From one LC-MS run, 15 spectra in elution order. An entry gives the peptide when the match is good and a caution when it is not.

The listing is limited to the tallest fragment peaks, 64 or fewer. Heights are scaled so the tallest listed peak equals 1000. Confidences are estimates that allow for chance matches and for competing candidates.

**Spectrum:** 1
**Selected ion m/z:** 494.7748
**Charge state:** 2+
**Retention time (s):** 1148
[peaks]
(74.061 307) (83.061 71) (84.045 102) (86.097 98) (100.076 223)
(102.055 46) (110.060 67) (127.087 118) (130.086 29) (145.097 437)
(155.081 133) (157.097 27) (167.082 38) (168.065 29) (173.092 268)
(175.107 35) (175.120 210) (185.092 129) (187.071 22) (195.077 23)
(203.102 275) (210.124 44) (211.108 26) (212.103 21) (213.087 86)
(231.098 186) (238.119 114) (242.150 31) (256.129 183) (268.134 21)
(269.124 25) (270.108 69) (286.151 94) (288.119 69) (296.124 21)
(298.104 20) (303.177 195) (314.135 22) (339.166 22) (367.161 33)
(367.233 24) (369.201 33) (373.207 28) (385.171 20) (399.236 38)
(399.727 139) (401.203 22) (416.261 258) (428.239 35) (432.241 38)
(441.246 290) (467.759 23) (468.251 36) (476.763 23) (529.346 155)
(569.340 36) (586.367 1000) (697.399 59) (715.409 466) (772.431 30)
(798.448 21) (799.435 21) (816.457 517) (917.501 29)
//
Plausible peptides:
- ATTEGLIQR, 99%
Theoretical neutral mass: 987.5349 Da | Share of listed intensity explained: 79%
What each peak is:
* 74.061 = immonium T
* 84.045 = immonium E-H2O
* 86.097 = immonium L/I
* 102.055 = immonium E
* 145.097 = a2
* 155.081 = b2-H2O
* 173.092 = b2
* 175.107 = TT-CO internal
* 175.120 = y1
* 185.092 = TT-H2O internal
* 187.071 = EG internal
* 203.102 = TT internal
* 213.087 = TE-H2O internal
* 231.098 = TE internal
* 242.150 = IQ internal
* 256.129 = b3-H2O
* 270.108 = TEG-H2O internal
* 286.151 = y2-NH3
* 288.119 = TEG internal
* 303.177 = y2
* 385.171 = b4-H2O
* 399.236 = y3-NH3
* 399.727 = y7-H2O^2
* 401.203 = TEGL internal
* 416.261 = y3
* 529.346 = y4
* 569.340 = y5-NH3
* 586.367 = y5
* 697.399 = y6-H2O
* 715.409 = y6
* 798.448 = y7-H2O
* 799.435 = y7-NH3
* 816.457 = y7
* 917.501 = y8

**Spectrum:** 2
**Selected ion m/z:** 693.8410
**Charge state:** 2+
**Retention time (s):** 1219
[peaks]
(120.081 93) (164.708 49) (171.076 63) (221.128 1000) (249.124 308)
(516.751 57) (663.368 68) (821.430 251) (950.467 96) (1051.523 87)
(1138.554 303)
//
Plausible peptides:
- TFSTEGTSSQTLK, 90%
Theoretical neutral mass: 1385.6674 Da | Share of listed intensity explained: 93%
What each peak is:
* 120.081 = immonium F
* 221.128 = a2
* 249.124 = b2
* 663.368 = y6
* 821.430 = y8
* 950.467 = y9
* 1051.523 = y10
* 1138.554 = y11

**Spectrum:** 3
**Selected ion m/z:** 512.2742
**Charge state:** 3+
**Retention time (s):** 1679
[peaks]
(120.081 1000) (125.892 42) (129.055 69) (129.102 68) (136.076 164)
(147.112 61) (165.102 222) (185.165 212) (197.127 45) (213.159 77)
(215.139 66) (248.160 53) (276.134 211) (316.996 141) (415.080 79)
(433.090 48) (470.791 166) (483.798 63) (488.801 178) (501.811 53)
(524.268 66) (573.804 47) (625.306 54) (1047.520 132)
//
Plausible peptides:
- FQLVAEDKEQVTK, 90%
Theoretical neutral mass: 1533.8039 Da | Share of listed intensity explained: 58%
What each peak is:
* 120.081 = immonium F
* 129.102 = y1-H2O
* 147.112 = y1
* 185.165 = LV-CO internal
* 213.159 = LV internal
* 248.160 = y2
* 276.134 = b2
* 524.268 = y9^2
* 573.804 = y10^2
* 1047.520 = y9

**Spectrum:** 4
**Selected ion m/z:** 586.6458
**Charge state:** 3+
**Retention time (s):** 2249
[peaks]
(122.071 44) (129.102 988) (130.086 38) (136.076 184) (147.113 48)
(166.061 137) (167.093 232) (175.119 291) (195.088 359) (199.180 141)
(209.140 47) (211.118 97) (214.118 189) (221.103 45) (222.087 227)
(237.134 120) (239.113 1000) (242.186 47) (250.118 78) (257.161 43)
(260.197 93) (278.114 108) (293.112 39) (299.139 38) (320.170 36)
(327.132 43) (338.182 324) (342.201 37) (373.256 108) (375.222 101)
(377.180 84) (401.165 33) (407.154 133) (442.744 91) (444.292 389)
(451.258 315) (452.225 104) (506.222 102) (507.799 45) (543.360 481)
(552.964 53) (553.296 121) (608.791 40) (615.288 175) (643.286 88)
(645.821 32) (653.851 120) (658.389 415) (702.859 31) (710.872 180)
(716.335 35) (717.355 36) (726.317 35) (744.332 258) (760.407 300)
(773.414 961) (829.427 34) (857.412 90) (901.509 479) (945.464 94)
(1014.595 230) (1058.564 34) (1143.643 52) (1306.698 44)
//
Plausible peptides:
- THVNYEIKDDVAVVR, 99%
Theoretical neutral mass: 1756.9108 Da | Share of listed intensity explained: 73%
What each peak is:
* 136.076 = immonium Y
* 175.119 = y1
* 209.140 = HV-CO internal
* 211.118 = a2
* 214.118 = VN internal
* 221.103 = b2-H2O
* 237.134 = HV internal
* 239.113 = b2
* 242.186 = IK internal
* 250.118 = NY-CO internal
* 257.161 = y2-NH3
* 278.114 = NY internal
* 293.112 = YE internal
* 299.139 = b5-H2O^2
* 320.170 = b3-H2O
* 338.182 = b3
* 373.256 = y3
* 377.180 = VNY internal
* 401.165 = DDVA internal
* 407.154 = NYE internal
* 442.744 = y8-NH3^2
* 444.292 = y4
* 451.258 = y8^2
* 452.225 = b4
* 506.222 = VNYE internal
* 507.799 = y9^2
* 543.360 = y5
* 552.964 = y14^3
* 615.288 = b5
* 653.851 = y11^2
* 658.389 = y6
* 710.872 = y12^2
* 716.335 = a6
* 726.317 = b6-H2O
* 744.332 = b6
* 760.407 = y13^2
* 773.414 = y7
* 857.412 = b7
* 901.509 = y8
* 1014.595 = y9
* 1143.643 = y10
* 1306.698 = y11

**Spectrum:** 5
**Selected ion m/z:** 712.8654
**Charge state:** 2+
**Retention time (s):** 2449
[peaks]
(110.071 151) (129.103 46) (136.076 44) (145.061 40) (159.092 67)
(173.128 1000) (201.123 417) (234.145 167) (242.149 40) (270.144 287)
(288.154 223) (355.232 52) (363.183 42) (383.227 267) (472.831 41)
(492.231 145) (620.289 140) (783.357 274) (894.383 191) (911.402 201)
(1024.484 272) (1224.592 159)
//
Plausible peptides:
- SISLLQYQEESK, 99%
Theoretical neutral mass: 1423.7195 Da | Share of listed intensity explained: 93%
What each peak is:
* 129.103 = y1-H2O
* 136.076 = immonium Y
* 173.128 = a2
* 201.123 = b2
* 234.145 = y2
* 242.149 = LQ internal
* 270.144 = b3-H2O
* 288.154 = b3
* 355.232 = LLQ internal
* 363.183 = y3
* 383.227 = b4-H2O
* 492.231 = y4
* 620.289 = y5
* 783.357 = y6
* 894.383 = y7-NH3
* 911.402 = y7
* 1024.484 = y8
* 1224.592 = y10

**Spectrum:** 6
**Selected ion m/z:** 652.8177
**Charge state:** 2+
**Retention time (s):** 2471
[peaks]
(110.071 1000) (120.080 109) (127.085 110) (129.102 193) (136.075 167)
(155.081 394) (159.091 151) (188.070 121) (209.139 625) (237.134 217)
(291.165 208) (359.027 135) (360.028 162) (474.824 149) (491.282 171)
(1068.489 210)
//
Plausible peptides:
- HVDEWFSLSGK, 90%
Theoretical neutral mass: 1303.6197 Da | Share of listed intensity explained: 70% | Source protein: Toll-interacting protein B (tollip-b, Q6INE3) | Taxon: Xenopus laevis
What each peak is:
* 110.071 = immonium H
* 120.080 = immonium F
* 129.102 = y1-H2O
* 159.091 = immonium W
* 209.139 = a2
* 237.134 = b2
* 291.165 = y3
* 491.282 = y5
* 1068.489 = y9

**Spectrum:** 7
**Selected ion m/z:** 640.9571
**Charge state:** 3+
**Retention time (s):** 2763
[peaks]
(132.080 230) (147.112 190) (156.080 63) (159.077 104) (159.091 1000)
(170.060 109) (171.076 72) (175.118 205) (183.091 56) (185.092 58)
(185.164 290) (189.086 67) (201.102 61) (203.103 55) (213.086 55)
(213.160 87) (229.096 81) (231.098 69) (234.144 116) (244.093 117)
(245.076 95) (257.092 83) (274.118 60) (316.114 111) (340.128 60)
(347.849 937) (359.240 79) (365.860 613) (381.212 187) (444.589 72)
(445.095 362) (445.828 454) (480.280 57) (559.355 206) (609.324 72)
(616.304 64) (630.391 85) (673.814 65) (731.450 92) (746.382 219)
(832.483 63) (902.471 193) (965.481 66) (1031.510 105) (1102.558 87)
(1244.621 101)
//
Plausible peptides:
- WSTEADEAEGVHEVFSK, 99%
Theoretical neutral mass: 1919.8537 Da | Share of listed intensity explained: 33%
What each peak is:
* 147.112 = y1
* 159.091 = immonium W
* 234.144 = y2
* 274.118 = b2
* 316.114 = EAD internal
* 381.212 = y3
* 480.280 = y4
* 609.324 = y5
* 616.304 = y11^2
* 673.814 = y12^2
* 746.382 = y6
* 902.471 = y8
* 1031.510 = y9
* 1102.558 = y10

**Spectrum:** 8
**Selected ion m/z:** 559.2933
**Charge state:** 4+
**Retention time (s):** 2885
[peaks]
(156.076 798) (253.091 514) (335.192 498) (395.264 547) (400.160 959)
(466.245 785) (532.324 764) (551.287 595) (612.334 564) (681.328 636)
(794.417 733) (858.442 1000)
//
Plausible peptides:
- FDHPALLHLGFQGLHEFQK, 90%
Theoretical neutral mass: 2233.1433 Da | Share of listed intensity explained: 85%
What each peak is:
* 253.091 = DH internal
* 395.264 = PALL internal
* 400.160 = b3
* 466.245 = b8^2
* 532.324 = PALLH internal
* 551.287 = y4
* 612.334 = y16^3
* 681.328 = b6
* 794.417 = b7
* 858.442 = y7

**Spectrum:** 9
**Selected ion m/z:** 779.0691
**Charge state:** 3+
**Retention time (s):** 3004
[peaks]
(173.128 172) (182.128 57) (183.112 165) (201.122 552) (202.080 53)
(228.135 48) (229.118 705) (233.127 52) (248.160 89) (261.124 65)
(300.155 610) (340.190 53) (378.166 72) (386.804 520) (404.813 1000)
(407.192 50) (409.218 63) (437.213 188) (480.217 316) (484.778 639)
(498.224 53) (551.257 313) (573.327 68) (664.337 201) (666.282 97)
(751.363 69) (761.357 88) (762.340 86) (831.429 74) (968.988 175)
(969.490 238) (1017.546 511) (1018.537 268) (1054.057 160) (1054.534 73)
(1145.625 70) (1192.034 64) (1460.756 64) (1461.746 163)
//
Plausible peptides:
- VEAVFETVADEKPELESTLTK, 90%
Theoretical neutral mass: 2334.1842 Da | Share of listed intensity explained: 43%
What each peak is:
* 201.122 = a2
* 229.118 = b2
* 248.160 = y2
* 300.155 = b3
* 378.166 = FET internal
* 573.327 = y10^2
* 968.988 = y17^2
* 969.490 = y17^2+i
* 1017.546 = y9
* 1018.537 = y18^2
* 1054.057 = y19^2
* 1145.625 = y10
* 1460.756 = y13

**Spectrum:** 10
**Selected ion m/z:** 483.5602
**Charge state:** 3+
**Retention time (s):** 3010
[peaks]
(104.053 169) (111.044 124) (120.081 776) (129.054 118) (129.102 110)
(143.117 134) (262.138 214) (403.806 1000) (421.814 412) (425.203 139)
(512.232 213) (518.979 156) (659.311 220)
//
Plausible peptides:
- KWWASMFSYDK, 90%
Theoretical neutral mass: 1447.6595 Da | Share of listed intensity explained: 49%
What each peak is:
* 104.053 = immonium M
* 120.081 = immonium F
* 129.102 = y1-H2O
* 262.138 = y2
* 425.203 = y3
* 512.232 = y4
* 659.311 = y5

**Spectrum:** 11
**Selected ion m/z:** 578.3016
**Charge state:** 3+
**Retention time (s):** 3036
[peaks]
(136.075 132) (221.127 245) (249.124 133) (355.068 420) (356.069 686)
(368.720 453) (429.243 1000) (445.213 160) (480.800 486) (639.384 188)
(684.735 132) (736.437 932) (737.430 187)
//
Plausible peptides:
- TFAASYGADLPPIPGQK, 90%
Theoretical neutral mass: 1731.8832 Da | Share of listed intensity explained: 60%
What each peak is:
* 136.075 = immonium Y
* 221.127 = a2
* 249.124 = b2
* 368.720 = y7^2
* 429.243 = y4
* 639.384 = y6
* 736.437 = y7

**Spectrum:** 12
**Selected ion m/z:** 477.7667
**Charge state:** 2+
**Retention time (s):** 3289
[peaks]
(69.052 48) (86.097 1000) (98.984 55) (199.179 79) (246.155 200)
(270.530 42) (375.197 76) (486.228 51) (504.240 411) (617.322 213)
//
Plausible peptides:
- [Gln->pyro-Glu]-QLLIEEAR, 99%
Theoretical neutral mass: 953.5182 Da | Share of listed intensity explained: 90%
What each peak is:
* 86.097 = immonium L/I
* 246.155 = y2
* 375.197 = y3
* 486.228 = y4-H2O
* 504.240 = y4
* 617.322 = y5

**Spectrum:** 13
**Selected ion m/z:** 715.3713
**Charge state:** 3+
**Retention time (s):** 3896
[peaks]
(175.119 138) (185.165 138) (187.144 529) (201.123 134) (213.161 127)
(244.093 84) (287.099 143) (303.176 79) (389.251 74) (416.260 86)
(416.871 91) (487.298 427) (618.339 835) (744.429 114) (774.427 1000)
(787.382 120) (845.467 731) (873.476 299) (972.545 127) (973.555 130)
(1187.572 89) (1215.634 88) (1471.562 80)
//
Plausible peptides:
- VIESTQELGNDLAGVMALQR, 90%
Theoretical neutral mass: 2143.0943 Da | Share of listed intensity explained: 68%
What each peak is:
* 175.119 = y1
* 185.165 = a2
* 213.161 = b2
* 287.099 = GND internal
* 303.176 = y2
* 416.260 = y3
* 487.298 = y4
* 618.339 = y5
* 774.427 = y7
* 787.382 = b7
* 845.467 = y8

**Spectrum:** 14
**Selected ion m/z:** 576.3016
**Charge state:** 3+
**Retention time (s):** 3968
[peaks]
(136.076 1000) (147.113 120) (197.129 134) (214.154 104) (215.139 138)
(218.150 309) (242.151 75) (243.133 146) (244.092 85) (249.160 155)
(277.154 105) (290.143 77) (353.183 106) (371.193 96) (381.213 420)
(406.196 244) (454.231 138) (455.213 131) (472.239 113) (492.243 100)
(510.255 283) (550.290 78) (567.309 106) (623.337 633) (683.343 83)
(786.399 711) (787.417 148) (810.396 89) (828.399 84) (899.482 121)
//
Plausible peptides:
- QLETIDQLYLEYAK, 99%
Theoretical neutral mass: 1725.8825 Da | Share of listed intensity explained: 94%
What each peak is:
* 136.076 = immonium Y
* 147.113 = y1
* 197.129 = TI-H2O internal
* 214.154 = a2
* 215.139 = TI internal
* 218.150 = y2
* 242.151 = b2
* 243.133 = LE internal
* 244.092 = DQ internal
* 249.160 = LY-CO internal
* 277.154 = LY internal
* 353.183 = b3-H2O
* 371.193 = b3
* 381.213 = y3
* 406.196 = YLE internal
* 454.231 = b4-H2O
* 455.213 = b4-NH3
* 472.239 = b4
* 492.243 = y4-H2O
* 510.255 = y4
* 567.309 = b5-H2O
* 623.337 = y5
* 786.399 = y6
* 810.396 = b7-H2O
* 828.399 = b7
* 899.482 = y7

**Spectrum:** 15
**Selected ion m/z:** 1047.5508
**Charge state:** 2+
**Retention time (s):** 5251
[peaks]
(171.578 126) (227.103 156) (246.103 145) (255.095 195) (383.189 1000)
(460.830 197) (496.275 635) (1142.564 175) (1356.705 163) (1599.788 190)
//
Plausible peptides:
- DLPGLELPHEHPAKQDGLK, 60%
What each peak is:
* 383.189 = b4
* 496.275 = b5
* 1356.705 = y12

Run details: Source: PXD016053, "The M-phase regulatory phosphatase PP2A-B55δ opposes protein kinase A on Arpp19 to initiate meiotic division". Source organism: Xenopus laevis. The study asks which phosphatase dephosphorylates Arpp19 at serine 109 to release Xenopus oocytes from prophase arrest in response to progesterone, and identifies PP2A-B55δ. Proteomic analysis by LC-MS/MS was used in support of this work. Proteins were proteolysed with trypsin. MS used: Q Exactive Plus.